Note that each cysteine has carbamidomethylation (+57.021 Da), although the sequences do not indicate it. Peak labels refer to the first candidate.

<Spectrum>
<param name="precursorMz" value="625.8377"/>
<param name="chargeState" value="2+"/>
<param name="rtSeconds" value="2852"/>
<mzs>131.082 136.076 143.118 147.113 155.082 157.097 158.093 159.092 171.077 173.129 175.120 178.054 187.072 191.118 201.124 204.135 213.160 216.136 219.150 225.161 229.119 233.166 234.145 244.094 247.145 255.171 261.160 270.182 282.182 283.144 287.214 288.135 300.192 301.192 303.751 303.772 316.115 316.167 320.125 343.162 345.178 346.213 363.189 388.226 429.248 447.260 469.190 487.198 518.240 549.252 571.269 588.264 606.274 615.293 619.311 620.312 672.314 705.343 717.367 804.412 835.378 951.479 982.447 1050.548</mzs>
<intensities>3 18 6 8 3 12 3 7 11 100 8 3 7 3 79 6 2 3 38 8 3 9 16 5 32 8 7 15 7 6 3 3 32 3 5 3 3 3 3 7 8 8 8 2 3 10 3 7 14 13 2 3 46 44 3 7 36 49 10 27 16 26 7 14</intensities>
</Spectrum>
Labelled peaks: 147.113 y(1)+, 234.145 y(2)+, 363.189 y(3)+, 549.252 y(5)+, 606.274 y(6)+, 705.343 y(7)+, 804.412 y(8)+, 951.479 y(9)+, 1050.548 y(10)+, 201.124 b(2)+, 300.192 b(3)+, 447.260 b(4)+, 216.136 y(2)-H2O+, 345.178 y(3)-H2O+, 588.264 y(6)-H2O+, 282.182 b(3)-H2O+, 429.248 b(4)-H2O+, 173.129 a(2)+, 157.097 internal VG, 187.072 internal GE, 213.160 internal IV, 219.150 internal VF-CO, 244.094 internal GGE, 247.145 internal VF, 316.115 internal GEE, 343.162 internal VGGE, 346.213 internal VFV
Match: SIVFVVGGEESK, 0.99
PTMs: none
Formula: C56H91N13O19
Theoretical neutral mass: 1249.6554 Da
Matched intensity: 65%
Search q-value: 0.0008
From protein: Pentraxin-related protein PTX3 (PTX3, A0A3Q2LN10)
Species: Equus caballus
Order not shown by the fragments: S1-I2, G8-E9

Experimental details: Biological source: Equus caballus. Experimental condition: material: dental pulp of cheek tooth; extract: guanidine hydrochloride extract. Digest: trypsin. Which instrument? Q Exactive HF.